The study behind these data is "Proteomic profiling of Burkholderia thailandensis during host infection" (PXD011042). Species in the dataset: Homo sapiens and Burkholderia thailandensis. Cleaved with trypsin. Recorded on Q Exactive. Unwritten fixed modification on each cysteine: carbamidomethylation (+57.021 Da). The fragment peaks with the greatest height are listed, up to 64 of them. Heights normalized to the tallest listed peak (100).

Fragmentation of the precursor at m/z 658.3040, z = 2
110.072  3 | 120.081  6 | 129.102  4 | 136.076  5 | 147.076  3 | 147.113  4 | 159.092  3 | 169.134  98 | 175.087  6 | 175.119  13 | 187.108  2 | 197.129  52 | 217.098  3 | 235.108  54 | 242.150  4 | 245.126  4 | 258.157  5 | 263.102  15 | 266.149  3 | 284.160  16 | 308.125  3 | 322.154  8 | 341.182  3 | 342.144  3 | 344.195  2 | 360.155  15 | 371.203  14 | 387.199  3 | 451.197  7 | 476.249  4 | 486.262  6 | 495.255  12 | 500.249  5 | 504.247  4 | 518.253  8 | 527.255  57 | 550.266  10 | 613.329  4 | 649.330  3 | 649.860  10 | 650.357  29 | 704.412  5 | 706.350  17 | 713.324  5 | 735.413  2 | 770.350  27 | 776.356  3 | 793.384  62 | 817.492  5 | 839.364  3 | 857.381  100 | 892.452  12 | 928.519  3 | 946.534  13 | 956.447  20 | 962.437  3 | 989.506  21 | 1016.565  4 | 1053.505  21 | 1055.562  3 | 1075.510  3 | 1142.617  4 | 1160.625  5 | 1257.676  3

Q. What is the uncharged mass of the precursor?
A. Result 1314.593 Da; calc: (m/z − 1.00728) × 2.

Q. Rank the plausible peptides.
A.
1. DFPVSGYVEM(ox)R 99%

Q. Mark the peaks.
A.
  120.081 immonium F
  136.076 immonium Y
  169.134 int(PV-CO)
  175.119 y1
  187.108 int(VS)
  197.129 int(PV)
  235.108 a2
  245.126 int(FP)
  258.157 y2-CH4SO
  263.102 b2
  266.149 int(PVS-H2O)
  284.160 int(PVS)
  308.125 int(SGY)
  322.154 y2
  341.182 int(PVSG)
  342.144 b3-H2O
  344.195 int(FPV)
  360.155 b3
  387.199 y3-CH4SO
  451.197 y3
  495.255 y9-CH4SO^2
  504.247 int(PVSGY)
  518.253 y9-H2O^2
  527.255 y9^2
  550.266 y4
  649.330 y5-CH4SO
  706.350 y6-CH4SO
  713.324 y5
  770.350 y6
  793.384 y7-CH4SO
  839.364 y7-H2O
  857.381 y7
  892.452 y8-CH4SO
  956.447 y8
  989.506 y9-CH4SO
  1053.505 y9